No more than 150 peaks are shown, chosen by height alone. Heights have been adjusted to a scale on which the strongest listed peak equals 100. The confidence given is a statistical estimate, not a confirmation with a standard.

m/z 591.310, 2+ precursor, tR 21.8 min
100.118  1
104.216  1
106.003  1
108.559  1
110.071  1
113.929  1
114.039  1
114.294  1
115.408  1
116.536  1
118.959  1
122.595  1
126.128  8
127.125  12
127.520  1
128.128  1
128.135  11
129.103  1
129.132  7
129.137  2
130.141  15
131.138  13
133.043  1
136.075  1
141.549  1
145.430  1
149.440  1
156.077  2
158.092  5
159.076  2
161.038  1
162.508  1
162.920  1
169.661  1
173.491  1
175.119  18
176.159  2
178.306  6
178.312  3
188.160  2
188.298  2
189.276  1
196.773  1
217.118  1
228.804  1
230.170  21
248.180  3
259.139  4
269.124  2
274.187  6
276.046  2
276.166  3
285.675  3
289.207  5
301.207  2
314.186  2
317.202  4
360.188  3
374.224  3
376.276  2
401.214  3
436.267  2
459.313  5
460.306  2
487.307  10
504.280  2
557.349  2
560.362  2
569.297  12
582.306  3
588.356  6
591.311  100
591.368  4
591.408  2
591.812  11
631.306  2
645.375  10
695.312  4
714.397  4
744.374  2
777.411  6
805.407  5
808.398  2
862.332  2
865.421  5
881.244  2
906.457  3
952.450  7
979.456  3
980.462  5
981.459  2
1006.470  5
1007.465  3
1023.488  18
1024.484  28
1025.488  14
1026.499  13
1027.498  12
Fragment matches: 175.119 = y1, 276.166 = y2, 269.124 = y4 2+, 695.312 = y6, 808.398 = y7, 865.421 = y8, 317.202 = b1, 374.224 = b2, 487.307 = b3, 588.356 = b4, 645.375 = b5, 805.407 = b6, 906.457 = b7, 158.092 = y1-NH3, 259.139 = y2-NH3, 360.188 = y3-NH3, 289.207 = a1, 459.313 = a3, 560.362 = a4, 777.411 = a6, 582.306 = p-H2O 2+, 591.311 = p 2+, 133.043 = Imm-C(cam), 230.170 = intact tag, 126.128 = reporter, 127.125 = reporter, 128.128 = reporter, 128.135 = reporter, 129.132 = reporter, 129.137 = reporter, 130.141 = reporter, 131.138 = reporter, 591.812 = p 2+ 13C
Candidate peptides:
* (+229.16)-SGLTGC(+57.02)TTR (secure)
Elemental formula: C44[13C]4H85N14[15N]O17S | Theoretical neutral mass: 1180.6073 Da | Matched intensity: 59% | Cleavages seen: 8 of 8 | Source protein: Mucin-2 (Fcgbp, E9Q9C6) | Position in protein: 2320-2328 | Order not fixed by the main ion series: none

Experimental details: This sample is of Mus musculus origin. Recorded for this sample: material: jejunal tissue. Protease used: trypsin. Precursors were fragmented using HCD; instrument: Orbitrap Fusion Lumos.